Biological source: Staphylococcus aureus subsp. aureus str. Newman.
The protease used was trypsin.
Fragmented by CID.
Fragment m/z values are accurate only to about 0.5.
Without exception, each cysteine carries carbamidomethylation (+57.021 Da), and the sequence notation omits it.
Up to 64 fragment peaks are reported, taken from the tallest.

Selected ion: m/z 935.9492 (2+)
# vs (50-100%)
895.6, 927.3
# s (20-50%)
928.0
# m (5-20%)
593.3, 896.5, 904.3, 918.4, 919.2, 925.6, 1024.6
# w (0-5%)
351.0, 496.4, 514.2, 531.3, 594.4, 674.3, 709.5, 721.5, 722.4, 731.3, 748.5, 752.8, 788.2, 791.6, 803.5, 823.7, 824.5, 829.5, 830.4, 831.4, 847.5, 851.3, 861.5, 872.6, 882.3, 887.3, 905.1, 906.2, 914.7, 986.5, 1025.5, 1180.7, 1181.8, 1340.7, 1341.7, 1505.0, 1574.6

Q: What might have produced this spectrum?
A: {"QPAAYCGVVGM(ox)KPTYGR": 0.99}

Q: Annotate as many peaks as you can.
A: 593.3 (y5) | 925.6 (y8) | 1024.6 (y9) | 1180.7 (y11) | 1340.7 (y12) | 788.2 (y14++) | 823.7 (y15++) | 531.3 (b5) | 847.5 (b8) | 514.2 (b5-NH3) | 674.3 (b6-NH3) | 830.4 (b8-NH3) | 927.3 (parent-H2O++) | 594.4 (y5 13C) | 831.4 (b8-NH3 13C) | 1025.5 (y9 13C) | 1181.8 (y11 13C) | 1341.7 (y12 13C)

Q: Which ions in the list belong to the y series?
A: y5, y8, y9, y11, y12, y14 and y15.

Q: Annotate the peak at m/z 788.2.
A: m/z 788.2, ion y14++, the last 14 residues (AYCGVVGMKPTYGR), charge 2+.

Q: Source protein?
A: Glutamyl-tRNA(Gln) amidotransferase subunit A (gatA, A6QIC8), residues 181 to 197.

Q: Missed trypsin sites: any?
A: It has none.